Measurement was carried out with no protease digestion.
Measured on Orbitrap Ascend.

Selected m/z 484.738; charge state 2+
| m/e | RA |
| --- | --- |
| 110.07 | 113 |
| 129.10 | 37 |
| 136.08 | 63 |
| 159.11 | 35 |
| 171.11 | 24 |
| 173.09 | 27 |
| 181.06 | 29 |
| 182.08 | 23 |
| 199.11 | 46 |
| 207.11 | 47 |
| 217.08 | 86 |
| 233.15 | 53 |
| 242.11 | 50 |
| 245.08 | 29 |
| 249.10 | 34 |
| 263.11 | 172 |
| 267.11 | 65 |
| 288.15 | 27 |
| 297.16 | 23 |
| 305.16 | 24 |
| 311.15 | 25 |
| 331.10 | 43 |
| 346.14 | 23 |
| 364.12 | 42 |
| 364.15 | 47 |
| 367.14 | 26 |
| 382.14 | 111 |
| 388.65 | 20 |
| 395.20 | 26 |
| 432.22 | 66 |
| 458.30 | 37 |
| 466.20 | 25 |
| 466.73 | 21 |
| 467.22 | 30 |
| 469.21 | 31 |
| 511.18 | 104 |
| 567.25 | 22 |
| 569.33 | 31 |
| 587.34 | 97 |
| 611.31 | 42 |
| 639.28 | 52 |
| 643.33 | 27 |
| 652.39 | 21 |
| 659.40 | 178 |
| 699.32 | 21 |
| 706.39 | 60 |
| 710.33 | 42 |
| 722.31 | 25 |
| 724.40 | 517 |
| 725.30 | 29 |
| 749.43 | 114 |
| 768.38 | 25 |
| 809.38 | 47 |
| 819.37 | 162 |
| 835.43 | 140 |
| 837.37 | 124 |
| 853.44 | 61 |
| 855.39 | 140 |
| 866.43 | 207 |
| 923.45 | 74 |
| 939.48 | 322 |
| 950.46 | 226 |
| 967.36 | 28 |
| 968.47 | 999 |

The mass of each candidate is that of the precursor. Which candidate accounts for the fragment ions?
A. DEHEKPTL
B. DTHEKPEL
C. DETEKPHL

A, that is, DEHEKPTL. Matching the b and y ions to the spectrum gives 10 for A, 3 for B and 4 for C.

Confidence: very high, 99%
Interpreted peaks:
- 110.07: Imm-H
- 217.08: a2
- 233.15: y2
- 245.08: b2
- 364.12: b3-H2O
- 382.14: b3
- 395.20: int(HEK)
- 458.30: y4
- 511.18: b4
- 569.33: y5-H2O
- 587.34: y5
- 639.28: b5
- 706.39: y6-H2O
- 724.40: y6
- 809.38: a7
- 819.37: b7-H2O
- 835.43: y7-H2O
- 837.37: b7
- 853.44: y7
- 968.47: precursor